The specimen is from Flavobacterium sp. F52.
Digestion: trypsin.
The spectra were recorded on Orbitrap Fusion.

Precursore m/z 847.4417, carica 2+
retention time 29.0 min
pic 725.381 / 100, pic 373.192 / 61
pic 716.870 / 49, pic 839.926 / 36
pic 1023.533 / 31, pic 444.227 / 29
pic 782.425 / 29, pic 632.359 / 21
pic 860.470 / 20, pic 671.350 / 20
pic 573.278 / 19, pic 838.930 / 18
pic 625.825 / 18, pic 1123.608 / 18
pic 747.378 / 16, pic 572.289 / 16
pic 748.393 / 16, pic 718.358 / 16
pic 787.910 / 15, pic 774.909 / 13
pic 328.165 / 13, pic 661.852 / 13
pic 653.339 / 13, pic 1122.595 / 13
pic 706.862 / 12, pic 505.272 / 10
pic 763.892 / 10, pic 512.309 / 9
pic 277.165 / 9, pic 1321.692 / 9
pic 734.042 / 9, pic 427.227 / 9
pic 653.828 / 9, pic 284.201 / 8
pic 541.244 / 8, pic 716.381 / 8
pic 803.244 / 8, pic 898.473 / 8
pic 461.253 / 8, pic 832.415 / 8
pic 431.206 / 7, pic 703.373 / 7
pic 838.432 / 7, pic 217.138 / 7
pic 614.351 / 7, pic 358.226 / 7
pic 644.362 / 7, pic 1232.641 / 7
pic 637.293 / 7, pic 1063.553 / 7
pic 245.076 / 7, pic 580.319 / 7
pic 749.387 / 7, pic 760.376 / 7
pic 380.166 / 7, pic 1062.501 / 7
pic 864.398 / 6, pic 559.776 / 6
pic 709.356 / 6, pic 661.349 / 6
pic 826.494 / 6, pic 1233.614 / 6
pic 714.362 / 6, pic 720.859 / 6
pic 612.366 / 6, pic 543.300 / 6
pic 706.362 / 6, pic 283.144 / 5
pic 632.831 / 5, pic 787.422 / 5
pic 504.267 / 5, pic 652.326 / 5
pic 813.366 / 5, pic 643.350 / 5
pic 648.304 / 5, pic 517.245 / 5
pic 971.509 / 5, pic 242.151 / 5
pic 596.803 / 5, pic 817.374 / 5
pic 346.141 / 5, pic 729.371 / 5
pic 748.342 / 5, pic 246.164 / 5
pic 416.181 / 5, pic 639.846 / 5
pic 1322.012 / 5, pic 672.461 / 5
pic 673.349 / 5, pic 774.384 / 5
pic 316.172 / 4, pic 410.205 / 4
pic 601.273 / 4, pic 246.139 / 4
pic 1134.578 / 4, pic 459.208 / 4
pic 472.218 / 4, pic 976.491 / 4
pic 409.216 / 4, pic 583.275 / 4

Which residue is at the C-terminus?
The residue is lysine (K).

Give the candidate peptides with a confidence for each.
MIQAQVYIDKDELK
Reliability: 0.99

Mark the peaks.
725.381 y12++ | 373.192 b3+ | 716.870 y12-NH3++ | 1023.533 y8+ | 444.227 b4+ | 632.359 y5+ | 860.470 y7+ | 671.350 b6+ | 838.930 precursor-NH3++ | 625.825 y10++ | 1123.608 y9+ iso1 | 747.378 y6+ | 572.289 b5+ | 653.339 b11++ | 1122.595 y9+ | 1321.692 y11+ | 427.227 internal-QAQV | 716.381 y12-H2O++ | 838.432 precursor-H2O++ | 217.138 a2+ | 614.351 y5-H2O+ | 1232.641 y10-H2O+ | 245.076 internal-DE | 661.349 y11++ | 1233.614 y10-NH3+ | 504.267 y4+ | 242.151 internal-IQ | 729.371 y6-H2O+ | 774.384 b13++

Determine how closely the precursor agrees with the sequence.
Since the calculated m/z is 847.4451, the error works out to -4.0 ppm.

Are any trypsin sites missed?
Missed after K10; count 1.